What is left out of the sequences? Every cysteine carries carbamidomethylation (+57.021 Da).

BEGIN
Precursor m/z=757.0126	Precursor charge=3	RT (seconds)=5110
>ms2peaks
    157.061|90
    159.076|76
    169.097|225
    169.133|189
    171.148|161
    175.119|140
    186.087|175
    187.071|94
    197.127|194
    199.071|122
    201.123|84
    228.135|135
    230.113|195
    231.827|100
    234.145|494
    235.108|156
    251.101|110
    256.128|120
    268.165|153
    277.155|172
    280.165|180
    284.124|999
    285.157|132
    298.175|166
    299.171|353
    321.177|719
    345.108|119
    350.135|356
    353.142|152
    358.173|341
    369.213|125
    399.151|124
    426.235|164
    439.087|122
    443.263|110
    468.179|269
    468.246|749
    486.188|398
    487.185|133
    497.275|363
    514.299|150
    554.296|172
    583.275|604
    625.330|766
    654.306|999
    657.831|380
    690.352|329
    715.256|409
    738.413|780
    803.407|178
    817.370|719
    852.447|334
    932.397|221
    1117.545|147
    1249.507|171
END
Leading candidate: APVTQQLPGESDNDYADFSSK, probability 99%
Theoretical neutral mass: 2268.0182 Da
Precursor error: -1.0 ppm
Share of listed intensity explained: 66%
Cleavages seen: 13 of 20
Source protein: NAD-dependent epimerase/dehydratase domain-containing protein (LOC100799721, I1NBQ4)
Precursor neutral mass: 2268.016 Da
Order not shown by the fragments: A1-P2, P8-N13, S20-K21
Fragment matches:
- 159.076: int(GE-CO)
- 169.097: b2
- 169.133: int(PV-CO)
- 187.071: int(GE)
- 197.127: int(PV)
- 201.123: int(VT)
- 230.113: int(TQ)
- 234.145: y2
- 235.108: int(YA)
- 268.165: b3
- 280.165: int(PVT-H2O)
- 284.124: int(PGE)
- 298.175: int(PVT)
- 321.177: y3
- 350.135: int(DYA)
- 358.173: int(TQQ)
- 369.213: b4
- 426.235: int(PVTQ)
- 468.246: y4
- 497.275: b5
- 554.296: int(PVTQQ)
- 583.275: y5
- 625.330: b6
- 654.306: y6
- 738.413: b7
- 817.370: y7
- 932.397: y8

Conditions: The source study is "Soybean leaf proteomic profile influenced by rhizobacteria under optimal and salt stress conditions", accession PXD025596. The sample is from Glycine max. Sample details: material: leaf; setting: growth chamber, vermiculite; time: 28 days after planting. Digestion protease: trypsin. What were the spectra measured on? Q Exactive HF.